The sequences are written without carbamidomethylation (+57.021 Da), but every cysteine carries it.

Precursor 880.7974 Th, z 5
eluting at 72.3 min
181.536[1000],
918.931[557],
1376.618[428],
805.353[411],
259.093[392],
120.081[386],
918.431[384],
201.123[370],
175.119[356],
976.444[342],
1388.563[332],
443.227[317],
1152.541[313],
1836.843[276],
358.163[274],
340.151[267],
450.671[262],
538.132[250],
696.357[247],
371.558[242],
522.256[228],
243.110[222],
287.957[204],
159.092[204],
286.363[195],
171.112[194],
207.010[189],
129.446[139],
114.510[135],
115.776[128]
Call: EEVVTVGNAVSEGLNQPTDDSCFDPYTVSHYAIGEEWER 0.60
Peak identities:
* 175.119 = y1
* 805.353 = y6
* 918.431 = y7
* 1152.541 = y9
* 1376.618 = y11
* 1836.843 = y15
* 918.931 = y15++
* 976.444 = y16++
* 259.093 = b2
* 358.163 = b3
* 340.151 = b3-H2O
* 696.357 = b7-H2O
* 171.112 = AV internal
* 201.123 = VT internal
* 243.110 = NQ internal
* 120.081 = imm(F)
* 159.092 = imm(W)

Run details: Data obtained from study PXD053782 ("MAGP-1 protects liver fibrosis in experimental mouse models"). Source organism: Mus musculus. Recorded for this sample: material: liver extracellular matrix scaffold; genotype: wild type (Mfap2+/+ littermate); treatment: carbon tetrachloride (CCl4) injection; time: 8 weeks of CCl4; extract: decellularized insoluble matrix, in-solution digest. Proteolytic enzyme: trypsin. Instrument: LTQ Orbitrap Elite, HCD.